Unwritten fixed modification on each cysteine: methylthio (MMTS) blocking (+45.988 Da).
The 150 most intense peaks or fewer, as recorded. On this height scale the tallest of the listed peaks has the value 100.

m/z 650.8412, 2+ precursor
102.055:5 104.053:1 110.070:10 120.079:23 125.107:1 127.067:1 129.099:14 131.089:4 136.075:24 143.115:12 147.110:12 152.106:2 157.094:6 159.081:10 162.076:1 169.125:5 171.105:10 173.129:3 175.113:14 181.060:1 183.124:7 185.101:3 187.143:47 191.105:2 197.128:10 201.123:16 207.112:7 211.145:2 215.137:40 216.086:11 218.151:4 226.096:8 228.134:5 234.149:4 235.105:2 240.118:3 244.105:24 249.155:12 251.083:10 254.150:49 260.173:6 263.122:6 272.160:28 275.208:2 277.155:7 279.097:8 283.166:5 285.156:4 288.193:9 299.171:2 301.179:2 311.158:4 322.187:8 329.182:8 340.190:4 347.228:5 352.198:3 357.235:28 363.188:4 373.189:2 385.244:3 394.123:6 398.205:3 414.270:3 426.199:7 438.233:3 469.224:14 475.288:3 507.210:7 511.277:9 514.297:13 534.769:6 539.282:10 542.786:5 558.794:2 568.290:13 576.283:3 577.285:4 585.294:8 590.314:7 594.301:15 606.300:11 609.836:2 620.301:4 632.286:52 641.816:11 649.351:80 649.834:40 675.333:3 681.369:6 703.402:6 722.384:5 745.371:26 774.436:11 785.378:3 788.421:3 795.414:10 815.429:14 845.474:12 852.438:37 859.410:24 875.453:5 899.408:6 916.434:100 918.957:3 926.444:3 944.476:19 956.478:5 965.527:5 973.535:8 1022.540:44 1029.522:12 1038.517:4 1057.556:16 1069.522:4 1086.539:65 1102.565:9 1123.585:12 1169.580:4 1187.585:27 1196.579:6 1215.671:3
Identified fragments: [(322.187, "y2"), (469.224, "y3"), (632.286, "y4"), (745.371, "y5"), (373.189, "y5(2+)"), (859.410, "y6"), (916.434, "y7"), (1029.522, "y8"), (1086.539, "y9"), (1187.585, "y10"), (594.301, "y10(2+)"), (215.137, "b2"), (272.160, "b3"), (385.244, "b4"), (568.290, "y4-CH4SO"), (681.369, "y5-CH4SO"), (795.414, "y6-CH4SO"), (852.438, "y7-CH4SO"), (899.408, "y7-NH3"), (1022.540, "y9-CH4SO"), (1069.522, "y9-NH3"), (1123.585, "y10-CH4SO"), (1169.580, "y10-H2O"), (585.294, "y10-H2O(2+)"), (197.128, "b2-H2O"), (254.150, "b3-H2O"), (539.282, "b6-NH3"), (815.429, "b8-NH3"), (187.143, "a2"), (228.134, "internal NL"), (277.155, "internal LY"), (285.156, "internal LGN"), (329.182, "internal TGLG"), (104.053, "M immonium"), (120.079, "F immonium"), (136.075, "Y immonium")]
Peptide candidates:
#1 ITGLGNLYM[Oxidation]FR, probability 99%
Calculated mass: 1299.6645 Da; Share of listed intensity explained: 53%; Bond coverage: 9 of 10; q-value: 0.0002; From protein: Endonuclease/exonuclease/phosphatase family protein (HPBE_LOCUS9796, A0A183FQ25); Organism: Heligmosomoides polygyrus; Order not shown by the fragments: F10-R11

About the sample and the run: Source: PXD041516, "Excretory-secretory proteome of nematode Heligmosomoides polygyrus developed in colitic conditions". The analysed material came from Heligmosomoides polygyrus bakeri. Conditions of this sample: material: excretory-secretory products; time: L4 stage (6 days post infection). Peptides were generated by digestion with trypsin. Instrument = LTQ Orbitrap Elite.